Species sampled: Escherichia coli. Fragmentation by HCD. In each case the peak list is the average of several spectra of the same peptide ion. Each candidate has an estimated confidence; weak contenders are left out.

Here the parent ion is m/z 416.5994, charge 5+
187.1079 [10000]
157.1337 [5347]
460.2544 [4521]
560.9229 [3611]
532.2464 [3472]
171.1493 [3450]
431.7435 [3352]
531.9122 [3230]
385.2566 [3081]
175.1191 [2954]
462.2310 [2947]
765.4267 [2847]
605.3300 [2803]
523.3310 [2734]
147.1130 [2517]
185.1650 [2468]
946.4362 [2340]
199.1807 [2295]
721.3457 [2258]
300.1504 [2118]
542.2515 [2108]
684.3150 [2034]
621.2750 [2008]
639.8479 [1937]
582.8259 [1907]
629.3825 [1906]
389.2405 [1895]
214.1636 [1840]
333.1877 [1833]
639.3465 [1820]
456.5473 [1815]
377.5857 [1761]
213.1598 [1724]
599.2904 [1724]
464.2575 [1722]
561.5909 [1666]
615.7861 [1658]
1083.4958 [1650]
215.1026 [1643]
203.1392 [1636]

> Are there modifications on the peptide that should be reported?
Nope.

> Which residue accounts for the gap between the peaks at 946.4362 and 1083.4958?
The spacing of 137.0596 matches histidine (H), whose residue mass is 137.0589.

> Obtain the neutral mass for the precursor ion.
2077.961 Da, found by subtracting 1.00728 from the m/z and multiplying the difference by 5.

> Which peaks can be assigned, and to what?
157.1337: a2; 175.1191: y1; 333.1877: y3; 456.5473: y11^3; 462.2310: y4; 531.9122: y13^3; 532.2464: y13^3 M+1; 542.2515: y9^2; 560.9229: y14^3; 599.2904: y5; 615.7861: y10^2; 684.3150: y11^2; 946.4362: y8; 1083.4958: y9

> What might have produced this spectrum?
1) ALDVSPEHFHAEFHETGR | 99%

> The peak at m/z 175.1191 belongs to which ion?
The annotation at m/z 175.1191 is y1, which stands for the last residue (R), charge 1+.

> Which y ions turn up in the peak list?
y1, y3, y4, y5, y8, y9, y10, y11, y13 and y14.

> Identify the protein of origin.
Ferric siderophore reductase (fhuF, P39405), residues 117 to 134.